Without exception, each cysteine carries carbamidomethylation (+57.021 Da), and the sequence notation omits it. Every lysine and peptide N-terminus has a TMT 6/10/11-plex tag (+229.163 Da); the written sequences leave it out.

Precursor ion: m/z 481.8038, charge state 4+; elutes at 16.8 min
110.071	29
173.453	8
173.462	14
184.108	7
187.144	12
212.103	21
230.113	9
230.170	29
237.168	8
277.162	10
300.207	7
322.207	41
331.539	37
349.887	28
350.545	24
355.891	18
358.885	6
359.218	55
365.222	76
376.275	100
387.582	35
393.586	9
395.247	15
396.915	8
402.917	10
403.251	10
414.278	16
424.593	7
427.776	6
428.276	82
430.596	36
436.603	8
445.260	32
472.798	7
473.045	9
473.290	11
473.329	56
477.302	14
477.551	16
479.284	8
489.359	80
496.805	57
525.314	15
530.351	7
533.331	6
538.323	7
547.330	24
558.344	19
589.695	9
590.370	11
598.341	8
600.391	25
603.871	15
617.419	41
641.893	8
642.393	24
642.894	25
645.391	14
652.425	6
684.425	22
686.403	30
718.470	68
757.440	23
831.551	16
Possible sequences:
* GPNKHTLTQIK, probability 99%
Formula: C78[13C]12H153N20[15N]3O22
Theoretical neutral mass: 1923.1874 Da
Precursor mass error: -0.7 ppm
Share of listed intensity explained: 54%
Bonds covered: 7 of 10
Protein's organism: Homo sapiens
Precursor neutral mass: 1923.186 Da
Ions assigned: 110.071: Imm-H | 184.108: internal PN-CO | 212.103: internal PN | 230.113: internal TQ | 230.170: intact tag | 331.539: b5+++ | 365.222: b6+++ | 376.275: y1 | 402.917: b7+++ | 403.251: b7+++ isotope | 428.276: b4++ | 436.603: b8+++ | 477.302: precursor-H2O++++ | 477.551: precursor-NH3++++ | 479.284: b9+++ | 489.359: y2 | 496.805: b5++ | 538.323: b6-H2O++ | 547.330: b6++ | 600.391: y3-NH3 | 603.871: b7++ | 617.419: y3 | 645.391: b8-H2O++ | 718.470: y4 | 831.551: y5
Apparently also in the isolation window: SQIQAPNPK, charge 3, m/z 480.96; its peaks: 445.260: b2 | 473.329: y2 | 558.344: b3 | 684.425: y4 | 686.403: b4 | 757.440: b5

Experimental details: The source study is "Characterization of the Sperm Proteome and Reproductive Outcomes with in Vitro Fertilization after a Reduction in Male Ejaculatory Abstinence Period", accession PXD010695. The material is from Homo sapiens. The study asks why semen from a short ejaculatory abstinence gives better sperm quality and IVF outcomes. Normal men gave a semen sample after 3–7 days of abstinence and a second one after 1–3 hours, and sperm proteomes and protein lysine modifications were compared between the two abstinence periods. Digestion: trypsin. Instrument: Orbitrap Fusion, HCD.